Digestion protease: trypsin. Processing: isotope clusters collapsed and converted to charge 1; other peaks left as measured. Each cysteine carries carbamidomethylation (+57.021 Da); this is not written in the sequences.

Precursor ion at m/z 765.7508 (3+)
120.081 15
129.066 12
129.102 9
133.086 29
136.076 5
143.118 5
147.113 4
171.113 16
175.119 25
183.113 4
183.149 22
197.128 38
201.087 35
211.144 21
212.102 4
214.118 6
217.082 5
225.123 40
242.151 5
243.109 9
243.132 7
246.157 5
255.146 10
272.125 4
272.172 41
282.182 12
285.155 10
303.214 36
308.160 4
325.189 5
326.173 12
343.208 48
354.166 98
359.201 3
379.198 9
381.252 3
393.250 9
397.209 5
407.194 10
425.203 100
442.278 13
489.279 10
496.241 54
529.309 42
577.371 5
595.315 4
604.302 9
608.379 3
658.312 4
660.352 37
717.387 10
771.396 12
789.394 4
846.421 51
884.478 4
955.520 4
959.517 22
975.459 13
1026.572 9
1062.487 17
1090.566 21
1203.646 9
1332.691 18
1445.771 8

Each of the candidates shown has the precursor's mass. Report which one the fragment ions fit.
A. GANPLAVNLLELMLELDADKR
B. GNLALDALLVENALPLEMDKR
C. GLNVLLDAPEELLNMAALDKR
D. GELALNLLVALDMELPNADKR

A, i.e. GANPLAVNLLELMLELDADKR.

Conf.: 99%
Peak labels: 846.42 -> y7 | 303.21 -> y2 | 175.12 -> y1 | 959.52 -> y8 | 1090.57 -> y9 | 1332.69 -> y11 | 282.18 -> int(PLA) | 129.07 -> b2 | 489.28 -> y4 | 717.39 -> y6 | 285.16 -> int(AVN) | 604.30 -> y5 | 1203.65 -> y10 | 243.11 -> b3 | 1445.77 -> y12 | 325.19 -> int(NPL) | 608.38 -> int(PLAVNL) | 359.20 -> y6^2+ | 381.25 -> int(PLAV)